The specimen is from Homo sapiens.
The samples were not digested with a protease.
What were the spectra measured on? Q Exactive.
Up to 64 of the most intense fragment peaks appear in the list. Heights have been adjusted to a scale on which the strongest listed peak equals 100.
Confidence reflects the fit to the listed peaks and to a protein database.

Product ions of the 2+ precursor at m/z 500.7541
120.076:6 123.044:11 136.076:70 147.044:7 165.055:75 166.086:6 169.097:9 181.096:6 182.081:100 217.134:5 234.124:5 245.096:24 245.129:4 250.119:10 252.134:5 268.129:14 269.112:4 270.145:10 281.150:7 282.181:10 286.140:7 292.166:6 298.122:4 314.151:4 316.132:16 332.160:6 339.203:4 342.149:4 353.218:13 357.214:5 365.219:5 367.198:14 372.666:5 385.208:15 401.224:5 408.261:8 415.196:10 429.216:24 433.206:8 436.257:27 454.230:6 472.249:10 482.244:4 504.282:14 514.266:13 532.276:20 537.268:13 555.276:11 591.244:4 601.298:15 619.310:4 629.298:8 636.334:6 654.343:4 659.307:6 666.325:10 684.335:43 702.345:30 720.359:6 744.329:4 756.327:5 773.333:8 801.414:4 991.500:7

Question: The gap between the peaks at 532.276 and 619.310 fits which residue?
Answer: gap=87.034; residue=serine (S); residue mass=87.032

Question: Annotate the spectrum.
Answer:
* 182.08 = y(1) +Y
* 281.15 = y(2) +V
* 245.13 = b(2) +FP
* 332.16 = b(3) +S
* 433.21 = b(4) +T
* 532.28 = b(5) +V
* 619.31 = b(6) +S
* 720.36 = b(7) +T
* 314.15 = b(3)-H2O
* 415.20 = b(4)-H2O
* 514.27 = b(5)-H2O
* 601.30 = b(6)-H2O
* 702.35 = b(7)-H2O
* 801.41 = b(8)-H2O
* 217.13 = a(2)
* 504.28 = a(5)
* 268.13 = int. PST-H2O
* 286.14 = int. PST
* 385.21 = int. PSTV
* 136.08 = Imm-Y

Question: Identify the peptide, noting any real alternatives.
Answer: FPSTVSTVY 98%

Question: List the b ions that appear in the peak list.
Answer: b2, b3, b4, b5, b6 and b7.

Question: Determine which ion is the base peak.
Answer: m/z: 182.081 | Ion: y(1) | Description: the last residue (Y), charge 1+

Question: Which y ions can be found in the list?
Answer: y1 and y2.

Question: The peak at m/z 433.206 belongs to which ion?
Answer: m/z 433.206 is due to b(4), that is, the first 4 residues (FPST), charge 1+.